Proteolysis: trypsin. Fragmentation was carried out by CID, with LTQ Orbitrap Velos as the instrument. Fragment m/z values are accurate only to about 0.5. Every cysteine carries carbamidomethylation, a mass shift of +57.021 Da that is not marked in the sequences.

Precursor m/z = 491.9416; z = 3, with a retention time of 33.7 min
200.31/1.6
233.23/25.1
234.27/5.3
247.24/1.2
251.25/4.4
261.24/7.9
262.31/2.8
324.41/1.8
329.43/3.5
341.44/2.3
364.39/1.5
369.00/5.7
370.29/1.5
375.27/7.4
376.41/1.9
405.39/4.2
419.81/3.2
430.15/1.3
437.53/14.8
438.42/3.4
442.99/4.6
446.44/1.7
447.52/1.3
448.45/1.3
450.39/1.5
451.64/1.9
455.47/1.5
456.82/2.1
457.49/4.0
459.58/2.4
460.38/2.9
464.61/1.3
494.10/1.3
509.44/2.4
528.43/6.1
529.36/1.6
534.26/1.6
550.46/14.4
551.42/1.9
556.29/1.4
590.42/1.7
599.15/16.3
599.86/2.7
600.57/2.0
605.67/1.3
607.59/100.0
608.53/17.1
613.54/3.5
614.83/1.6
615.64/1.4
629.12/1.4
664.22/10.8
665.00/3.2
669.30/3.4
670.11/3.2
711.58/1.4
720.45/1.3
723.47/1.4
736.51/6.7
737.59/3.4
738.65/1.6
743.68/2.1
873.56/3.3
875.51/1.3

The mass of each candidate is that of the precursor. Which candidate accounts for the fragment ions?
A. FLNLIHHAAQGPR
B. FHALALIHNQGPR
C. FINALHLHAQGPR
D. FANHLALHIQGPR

Select A (FLNLIHHAAQGPR).

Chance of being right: 99%
Peak identities:
ion	m/z
y(11)++	607.59
a(2)	233.23
y(11)-NH3++	599.15
y(8)++	437.53
y(10)++	550.46
y(12)++	664.22
b(2)	261.24
b(3)	375.27
y(7)	736.51
y(5)	528.43
y(7)++	369.00
y(4)	457.49
y(3)	329.43
y(7) iso1	737.59
y(8)	873.56
a(4)	460.38
b(9)++	509.44
b(3) iso1	376.41
y(5) iso1	529.36